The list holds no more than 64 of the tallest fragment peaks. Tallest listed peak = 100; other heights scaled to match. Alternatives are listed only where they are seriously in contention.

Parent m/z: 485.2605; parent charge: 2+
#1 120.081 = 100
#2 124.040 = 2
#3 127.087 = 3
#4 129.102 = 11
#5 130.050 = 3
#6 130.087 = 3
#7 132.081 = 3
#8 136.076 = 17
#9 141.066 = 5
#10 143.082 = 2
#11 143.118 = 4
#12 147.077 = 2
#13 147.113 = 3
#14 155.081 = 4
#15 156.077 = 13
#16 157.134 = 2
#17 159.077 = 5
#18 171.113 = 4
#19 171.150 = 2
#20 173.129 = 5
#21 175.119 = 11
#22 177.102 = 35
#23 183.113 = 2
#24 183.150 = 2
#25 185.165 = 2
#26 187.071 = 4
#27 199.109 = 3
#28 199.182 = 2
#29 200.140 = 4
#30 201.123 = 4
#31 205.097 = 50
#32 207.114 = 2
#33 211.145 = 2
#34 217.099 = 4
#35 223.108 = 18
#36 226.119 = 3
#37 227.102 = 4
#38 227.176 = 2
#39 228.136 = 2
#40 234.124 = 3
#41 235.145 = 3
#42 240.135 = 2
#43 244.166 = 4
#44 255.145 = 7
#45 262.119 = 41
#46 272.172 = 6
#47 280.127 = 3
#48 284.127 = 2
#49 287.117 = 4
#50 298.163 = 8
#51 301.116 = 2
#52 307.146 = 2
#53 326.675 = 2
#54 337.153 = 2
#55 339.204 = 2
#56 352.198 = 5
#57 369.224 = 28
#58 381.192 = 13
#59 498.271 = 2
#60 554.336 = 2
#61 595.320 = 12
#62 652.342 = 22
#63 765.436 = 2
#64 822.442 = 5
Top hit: FGLGPEPPR
Chance of being right: 99%
Next best: none
Modified residues: none
Molecular formula: C45H68N12O12
From protein: Acyl-coenzyme A diphosphatase NUDT19 (Nudt19, P11930)
Taxon: Mus musculus
Precursor neutral mass: 968.506 Da
Marked peaks: 120.081: imm F, 127.087: internal GP-28, 143.118: internal GL-28, 155.081: internal GP, 171.113: internal GL, 175.119: y1, 177.102: a2, 199.109: internal PE-28, 205.097: b2, 227.102: internal PE, 228.136: internal GLG, 255.145: y2-17, 272.172: y2, 284.127: internal GPE, 298.163: y5^2, 326.675: y6^2, 352.198: y3-17, 369.224: y3, 498.271: y4, 595.320: y5, 652.342: y6, 822.442: y8

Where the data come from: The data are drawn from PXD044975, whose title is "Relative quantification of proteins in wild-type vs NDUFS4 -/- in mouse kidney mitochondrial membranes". Biological source: Mus musculus. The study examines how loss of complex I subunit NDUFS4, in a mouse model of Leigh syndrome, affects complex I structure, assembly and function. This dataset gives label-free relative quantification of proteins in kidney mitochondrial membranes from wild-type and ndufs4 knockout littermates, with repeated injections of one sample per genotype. Digestion: trypsin. The mass spectrometer used was Q Exactive HF, with HCD as the fragmentation method.